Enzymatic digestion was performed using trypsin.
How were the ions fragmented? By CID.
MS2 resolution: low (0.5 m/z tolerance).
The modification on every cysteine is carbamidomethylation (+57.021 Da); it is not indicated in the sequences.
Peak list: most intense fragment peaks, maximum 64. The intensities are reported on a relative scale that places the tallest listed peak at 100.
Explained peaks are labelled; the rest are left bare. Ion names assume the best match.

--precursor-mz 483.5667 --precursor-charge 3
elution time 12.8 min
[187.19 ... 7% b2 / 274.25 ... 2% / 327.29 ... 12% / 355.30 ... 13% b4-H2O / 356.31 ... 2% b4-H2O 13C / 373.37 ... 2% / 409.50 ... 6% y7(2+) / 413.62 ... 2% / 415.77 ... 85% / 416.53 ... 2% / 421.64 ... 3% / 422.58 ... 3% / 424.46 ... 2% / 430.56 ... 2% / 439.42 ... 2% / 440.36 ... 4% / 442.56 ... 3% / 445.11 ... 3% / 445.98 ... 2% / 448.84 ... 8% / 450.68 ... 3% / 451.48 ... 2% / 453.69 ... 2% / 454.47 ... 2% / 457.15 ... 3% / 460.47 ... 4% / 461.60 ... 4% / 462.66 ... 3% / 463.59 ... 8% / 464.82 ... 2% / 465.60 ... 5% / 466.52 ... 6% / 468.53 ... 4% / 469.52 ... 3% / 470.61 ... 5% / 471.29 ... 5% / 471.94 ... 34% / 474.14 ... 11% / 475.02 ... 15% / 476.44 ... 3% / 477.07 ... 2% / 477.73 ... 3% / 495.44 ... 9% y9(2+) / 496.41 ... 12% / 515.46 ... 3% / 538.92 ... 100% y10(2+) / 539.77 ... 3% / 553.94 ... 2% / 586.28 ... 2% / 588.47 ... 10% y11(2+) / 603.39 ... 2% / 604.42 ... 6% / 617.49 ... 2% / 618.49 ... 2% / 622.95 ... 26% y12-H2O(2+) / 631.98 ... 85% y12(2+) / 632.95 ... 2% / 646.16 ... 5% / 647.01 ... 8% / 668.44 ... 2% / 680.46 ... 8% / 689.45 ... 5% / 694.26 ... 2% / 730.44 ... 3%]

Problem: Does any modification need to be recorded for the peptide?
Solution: No modifications to list.

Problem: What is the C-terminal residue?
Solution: That is lysine (K).

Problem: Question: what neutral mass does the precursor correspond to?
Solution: 1447.678 Da. Working: subtract the proton mass 1.00728 from the m/z, then multiply by 3.

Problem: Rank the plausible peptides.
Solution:
* ADSVSGDGVQEKEK | firm

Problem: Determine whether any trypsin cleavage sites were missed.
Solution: Missed cleavages: 1; C-terminal to K12.

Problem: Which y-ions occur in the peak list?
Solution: y7, y9, y10, y11 and y12.